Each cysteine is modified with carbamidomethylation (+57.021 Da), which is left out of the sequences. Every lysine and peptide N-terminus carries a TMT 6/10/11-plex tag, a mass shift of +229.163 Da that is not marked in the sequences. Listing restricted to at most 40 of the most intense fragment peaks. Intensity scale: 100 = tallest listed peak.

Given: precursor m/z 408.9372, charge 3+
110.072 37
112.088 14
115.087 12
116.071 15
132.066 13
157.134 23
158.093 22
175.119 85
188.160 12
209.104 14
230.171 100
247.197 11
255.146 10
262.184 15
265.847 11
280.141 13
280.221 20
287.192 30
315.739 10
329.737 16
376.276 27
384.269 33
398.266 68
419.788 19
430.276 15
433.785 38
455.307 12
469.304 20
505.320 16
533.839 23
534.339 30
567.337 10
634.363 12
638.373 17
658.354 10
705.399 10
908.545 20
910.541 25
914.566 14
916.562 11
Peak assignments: 175.119 (y1 +R), 430.276 (y4 +AAI), 567.337 (y5 +H), 638.373 (y6 +A), 329.737 (b2 2+ +KA), 398.266 (b3 2+ +H), 433.785 (b4 2+ +A), 469.304 (b5 2+ +A), 158.093 (y1-NH3), 280.141 (int. AHA), 110.072 (Imm-H), 112.088 (Imm-R-NH3), 230.171 (intact tag)
Hits:
* KAHAAIR | very strong, 99%
Modified residues: only the fixed ones
Molecular formula: C49[13C]8H99N15[15N]2O12
Precursor error: +2.4 ppm
Bonds covered: 6 of 6
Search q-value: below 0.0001
Order not fixed by the main ion series: none

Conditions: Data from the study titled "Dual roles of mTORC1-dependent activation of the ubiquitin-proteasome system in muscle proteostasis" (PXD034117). organism=Mus musculus. Conditions of this sample: material: skeletal muscle. Cleaved with trypsin. Acquired on Q Exactive HF.